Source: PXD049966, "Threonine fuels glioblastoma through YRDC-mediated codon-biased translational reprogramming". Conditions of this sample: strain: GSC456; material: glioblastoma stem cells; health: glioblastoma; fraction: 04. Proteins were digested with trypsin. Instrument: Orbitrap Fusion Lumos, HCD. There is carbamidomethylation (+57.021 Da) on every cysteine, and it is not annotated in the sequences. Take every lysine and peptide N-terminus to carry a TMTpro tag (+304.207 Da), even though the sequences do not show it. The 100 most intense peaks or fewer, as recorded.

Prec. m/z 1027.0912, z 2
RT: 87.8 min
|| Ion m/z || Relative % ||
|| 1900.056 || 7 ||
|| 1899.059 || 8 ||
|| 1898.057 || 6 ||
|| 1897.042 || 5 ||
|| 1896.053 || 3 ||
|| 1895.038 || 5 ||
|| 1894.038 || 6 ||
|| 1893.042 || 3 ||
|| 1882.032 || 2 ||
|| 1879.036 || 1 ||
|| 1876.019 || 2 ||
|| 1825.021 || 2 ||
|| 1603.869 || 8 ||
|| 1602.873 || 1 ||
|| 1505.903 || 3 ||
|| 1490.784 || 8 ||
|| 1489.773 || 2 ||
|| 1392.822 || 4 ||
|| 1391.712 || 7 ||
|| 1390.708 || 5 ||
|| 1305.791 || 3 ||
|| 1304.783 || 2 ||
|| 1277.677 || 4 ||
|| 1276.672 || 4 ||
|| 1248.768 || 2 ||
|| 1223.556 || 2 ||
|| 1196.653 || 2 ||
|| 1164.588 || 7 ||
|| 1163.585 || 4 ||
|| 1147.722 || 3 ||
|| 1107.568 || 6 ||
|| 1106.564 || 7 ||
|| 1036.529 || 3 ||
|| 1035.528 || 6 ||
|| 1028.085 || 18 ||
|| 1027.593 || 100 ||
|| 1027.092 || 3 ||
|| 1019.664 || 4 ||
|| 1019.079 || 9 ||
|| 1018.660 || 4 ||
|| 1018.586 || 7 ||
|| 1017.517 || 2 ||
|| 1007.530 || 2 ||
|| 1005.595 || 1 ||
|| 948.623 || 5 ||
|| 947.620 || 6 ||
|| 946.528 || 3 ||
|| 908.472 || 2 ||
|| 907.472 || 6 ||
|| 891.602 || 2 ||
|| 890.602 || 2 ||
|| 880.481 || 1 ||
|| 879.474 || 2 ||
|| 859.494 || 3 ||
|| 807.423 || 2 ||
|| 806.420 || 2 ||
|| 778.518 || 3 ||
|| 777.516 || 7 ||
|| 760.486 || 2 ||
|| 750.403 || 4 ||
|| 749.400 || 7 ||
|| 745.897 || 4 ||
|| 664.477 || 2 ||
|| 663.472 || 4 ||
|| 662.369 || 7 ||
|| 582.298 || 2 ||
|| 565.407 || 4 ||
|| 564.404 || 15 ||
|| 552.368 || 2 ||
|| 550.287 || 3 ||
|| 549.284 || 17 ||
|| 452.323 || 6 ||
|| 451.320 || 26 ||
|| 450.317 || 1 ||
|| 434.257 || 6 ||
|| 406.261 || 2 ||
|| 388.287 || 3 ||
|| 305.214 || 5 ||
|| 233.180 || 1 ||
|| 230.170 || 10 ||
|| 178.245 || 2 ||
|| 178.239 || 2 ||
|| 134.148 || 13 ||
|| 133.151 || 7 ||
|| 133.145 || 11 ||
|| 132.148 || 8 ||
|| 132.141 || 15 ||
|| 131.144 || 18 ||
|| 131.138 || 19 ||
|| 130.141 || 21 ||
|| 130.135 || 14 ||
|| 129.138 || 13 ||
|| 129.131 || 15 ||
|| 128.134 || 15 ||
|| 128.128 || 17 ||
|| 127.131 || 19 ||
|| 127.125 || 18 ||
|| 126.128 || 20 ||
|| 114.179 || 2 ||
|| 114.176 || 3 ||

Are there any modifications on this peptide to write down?
The answer is no.

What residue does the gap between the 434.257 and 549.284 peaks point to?
The separation is 115.027, consistent with aspartate (D) at residue mass 115.027.

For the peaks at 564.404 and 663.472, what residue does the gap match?
For a gap of 99.068, the match is valine (V), with residue mass 99.068.

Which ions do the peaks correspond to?
451.320 is y1, 564.404 is y2, 663.472 is y3, 777.516 is y4, 890.602 is y5, 947.620 is y6, 1018.660 is y7, 1304.783 is y10, 434.257 is b1, 549.284 is b2, 662.369 is b3, 749.400 is b4, 806.420 is b5, 907.472 is b6, 1035.528 is b7, 1106.564 is b8, 1163.585 is b9, 1276.672 is b10, 1390.708 is b11, 1489.773 is b12, 1602.873 is b13, 760.486 is y4-NH3, 1017.517 is b7-H2O, 406.261 is a1, 879.474 is a6, 1007.530 is a7, 1018.586 is parent-NH3++, 1027.092 is parent++, 305.214 is cleaved tag, 126.128 is reporter ion, 127.125 is reporter ion, 127.131 is reporter ion, 128.128 is reporter ion, 128.134 is reporter ion, 129.131 is reporter ion, 129.138 is reporter ion, 130.135 is reporter ion, 130.141 is reporter ion, 131.138 is reporter ion, 131.144 is reporter ion, 132.141 is reporter ion, 132.148 is reporter ion, 133.145 is reporter ion, 133.151 is reporter ion, 134.148 is reporter ion, 452.323 is y1 isotope, 550.287 is b2 isotope, 565.407 is y2 isotope, 664.477 is y3 isotope, 750.403 is b4 isotope, 778.518 is y4 isotope, 807.423 is b5 isotope, 880.481 is a6 isotope, 891.602 is y5 isotope, 908.472 is b6 isotope, 948.623 is y6 isotope, 1019.079 is parent-NH3++ isotope, 1019.664 is y7 isotope, 1036.529 is b7 isotope, 1107.568 is b8 isotope, 1277.677 is b10 isotope, 1305.791 is y10 isotope, 1391.712 is b11 isotope

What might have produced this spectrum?
1. EDLSGTQAGLNVIK (prob. 99%)

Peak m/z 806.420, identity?
The peak at m/z 806.420 belongs to b5, i.e. the first 5 residues (EDLSG), charge 1+.

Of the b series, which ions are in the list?
b1, b2, b3, b4, b5, b6, b7, b8, b9, b10, b11, b12 and b13.

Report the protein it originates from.
Cilia- and flagella-associated protein 298 (CFAP298, P57076), residues 172 to 185.